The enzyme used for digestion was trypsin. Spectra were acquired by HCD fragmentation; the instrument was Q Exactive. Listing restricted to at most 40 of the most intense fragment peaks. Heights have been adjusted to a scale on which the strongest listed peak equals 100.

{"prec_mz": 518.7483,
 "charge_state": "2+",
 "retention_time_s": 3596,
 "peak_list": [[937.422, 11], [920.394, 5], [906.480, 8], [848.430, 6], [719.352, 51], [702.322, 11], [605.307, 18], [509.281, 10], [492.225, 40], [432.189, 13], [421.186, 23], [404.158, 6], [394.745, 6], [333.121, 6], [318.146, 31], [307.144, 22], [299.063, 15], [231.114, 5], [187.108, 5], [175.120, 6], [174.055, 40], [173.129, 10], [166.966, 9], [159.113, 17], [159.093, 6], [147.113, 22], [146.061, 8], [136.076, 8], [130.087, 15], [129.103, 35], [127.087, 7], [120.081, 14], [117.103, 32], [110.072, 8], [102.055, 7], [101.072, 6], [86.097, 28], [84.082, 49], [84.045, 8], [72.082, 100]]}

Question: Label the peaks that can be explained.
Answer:
| m/z | ion |
|---|---|
| 72.082 | Imm-V |
| 84.082 | Imm-K-NH3 |
| 86.097 | Imm-L/I |
| 129.103 | y1-H2O |
| 130.087 | y1-NH3 |
| 147.113 | y1 |
| 159.093 | Imm-W |
| 307.144 | y2 |
| 318.146 | b2 |
| 333.121 | int. W[Dioxidation]N |
| 404.158 | y3-NH3 |
| 421.186 | y3 |
| 432.189 | b3 |
| 492.225 | y4 |
| 605.307 | y5 |
| 702.322 | y6-NH3 |
| 719.352 | y6 |
| 920.394 | y7-NH3 |
| 937.422 | y7 |

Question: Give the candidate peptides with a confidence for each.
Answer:
- VW[Dioxidation]NLANC[Carbamidomethyl]K: 0.90

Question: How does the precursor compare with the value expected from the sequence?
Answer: Error +1.2 ppm vs. calculated m/z 518.7477.